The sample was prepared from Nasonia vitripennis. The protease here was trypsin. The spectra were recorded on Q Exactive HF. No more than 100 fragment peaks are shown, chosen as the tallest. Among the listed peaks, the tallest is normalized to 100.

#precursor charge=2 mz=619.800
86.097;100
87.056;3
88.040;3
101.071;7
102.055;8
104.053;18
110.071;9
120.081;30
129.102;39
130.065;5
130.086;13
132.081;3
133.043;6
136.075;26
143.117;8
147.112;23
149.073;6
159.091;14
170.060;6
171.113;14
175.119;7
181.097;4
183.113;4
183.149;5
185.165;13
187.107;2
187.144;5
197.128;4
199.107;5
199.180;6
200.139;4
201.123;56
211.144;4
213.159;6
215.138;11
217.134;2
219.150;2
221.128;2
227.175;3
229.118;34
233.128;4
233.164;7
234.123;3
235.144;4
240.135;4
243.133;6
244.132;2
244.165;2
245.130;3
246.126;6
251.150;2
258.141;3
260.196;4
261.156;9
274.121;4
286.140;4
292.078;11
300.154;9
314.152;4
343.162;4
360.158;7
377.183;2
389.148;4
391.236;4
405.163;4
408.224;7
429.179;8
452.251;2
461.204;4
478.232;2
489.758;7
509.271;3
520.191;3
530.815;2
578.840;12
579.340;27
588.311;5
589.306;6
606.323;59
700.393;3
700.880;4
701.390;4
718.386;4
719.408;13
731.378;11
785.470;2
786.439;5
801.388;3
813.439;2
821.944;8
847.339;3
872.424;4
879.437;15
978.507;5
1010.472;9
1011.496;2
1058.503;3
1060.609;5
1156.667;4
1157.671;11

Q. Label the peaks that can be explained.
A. 147.112 (y1 +K); 261.156 (y2 +N); 408.224 (y3 +F); 509.271 (y4 +T); 606.323 (y5 +P); 719.408 (y6 +I); 879.437 (y7 +C(+57.02)); 1010.472 (y8 +M); 229.118 (b2 +DL); 360.158 (b3 +M); 520.191 (b4 +C(+57.02)); 129.102 (y1-H2O); 130.086 (y1-NH3); 244.132 (y2-NH3); 588.311 (y5-H2O); 701.390 (y6-H2O); 88.040 (a1); 201.123 (a2); 171.113 (internal PT-CO); 181.097 (internal PT-H2O); 183.149 (internal IP-CO); 199.107 (internal PT); 211.144 (internal IP); 217.134 (internal LM-CO); 245.130 (internal LM); 246.126 (internal C(+57.02)I-CO); 274.121 (internal C(+57.02)I); 292.078 (internal MC(+57.02)); 405.163 (internal LMC(+57.02)); 86.097 (Imm-L/I); 87.056 (Imm-N); 104.053 (Imm-M); 120.081 (Imm-F); 133.043 (Imm-C(cam))

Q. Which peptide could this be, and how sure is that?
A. DLMC(+57.02)IPTFNK
Probability: 0.99